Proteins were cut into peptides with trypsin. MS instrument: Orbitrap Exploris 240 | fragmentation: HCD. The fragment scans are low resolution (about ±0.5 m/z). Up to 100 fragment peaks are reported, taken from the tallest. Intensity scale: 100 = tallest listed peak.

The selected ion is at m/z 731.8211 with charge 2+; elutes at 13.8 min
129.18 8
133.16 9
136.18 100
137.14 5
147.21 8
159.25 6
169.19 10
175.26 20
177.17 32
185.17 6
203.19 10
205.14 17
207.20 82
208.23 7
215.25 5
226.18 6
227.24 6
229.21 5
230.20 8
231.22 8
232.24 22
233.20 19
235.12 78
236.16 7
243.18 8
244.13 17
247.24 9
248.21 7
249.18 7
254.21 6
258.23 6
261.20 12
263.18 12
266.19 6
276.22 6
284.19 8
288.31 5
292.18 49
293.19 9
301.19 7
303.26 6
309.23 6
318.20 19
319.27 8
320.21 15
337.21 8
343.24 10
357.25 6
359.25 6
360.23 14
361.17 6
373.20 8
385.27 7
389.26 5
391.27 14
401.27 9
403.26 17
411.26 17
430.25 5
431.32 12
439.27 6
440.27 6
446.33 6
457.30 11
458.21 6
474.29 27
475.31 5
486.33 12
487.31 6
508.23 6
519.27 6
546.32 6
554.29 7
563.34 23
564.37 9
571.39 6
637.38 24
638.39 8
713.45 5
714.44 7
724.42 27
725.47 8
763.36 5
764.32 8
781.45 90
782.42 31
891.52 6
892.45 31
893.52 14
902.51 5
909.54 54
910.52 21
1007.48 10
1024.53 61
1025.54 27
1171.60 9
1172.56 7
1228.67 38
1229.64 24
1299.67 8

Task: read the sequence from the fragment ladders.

The precursor appears at m/z 731.8211 with charge 2+; its neutral mass is 1461.628 Da.

From the C-terminus, the y series, with water plus one proton (19.018) as its origin:
y1 175.26: +156.24 = R
y2 232.24: +56.98 = G
y3 360.23: +127.99 = K/Q
y4 474.29: +114.06 = N
y5 637.38: +163.09 = Y
y6 724.42: +87.04 = S
y7 781.45: +57.03 = G
y8 909.54: +128.09 = K/Q
y9 1024.53: +114.99 = D
y10 1171.60: +147.07 = F
y11 1228.67: +57.07 = G
y12 1299.67: +71.00 = A
Step from the final y ion to the whole peptide (MH+): 162.96 = Y

b ladder as read from the N-terminus, with a proton (1.007) as the base:
b? 235.12: +234.11 = a gap, left open
b? 292.18: +57.06 = G
b? 439.27: +147.09 = F
b? 554.29: +115.02 = D

It matches YAGFDQGSYNQGR, which is 1461.627 Da by calculation. The masses do not tell K from Q, so that choice is not read from the ladders.

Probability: 99%
Matched peaks: 781.45 = y(7) | 207.20 = a(2) | 235.12 = b(2) | 1024.53 = y(9) | 909.54 = y(8) | 292.18 = b(3) | 1228.67 = y(11) | 782.42 = y(7) M+1 | 892.45 = y(8)-NH3 | 474.29 = y(4) | 1025.54 = y(9) M+1 | 724.42 = y(6) | 1229.64 = y(11) M+1 | 637.38 = y(5) | 232.24 = y(2) | 910.52 = y(8) M+1 | 175.26 = y(1) | 411.26 = a(4) | 391.27 = y(7)^2 | 360.23 = y(3) | 893.52 = y(8)-NH3 M+1 | 457.30 = y(4)-NH3 | 1007.48 = y(9)-NH3 | 343.24 = y(3)-NH3 | 1171.60 = y(10) | 638.39 = y(5) M+1 | 764.32 = y(7)-NH3 | 725.47 = y(6) M+1 | 1299.67 = y(12) | 1172.56 = y(10) M+1 | 554.29 = b(5) | 891.52 = y(8)-H2O | 439.27 = b(4) | 475.31 = y(4) M+1 | 763.36 = y(7)-H2O | 215.25 = y(2)-NH3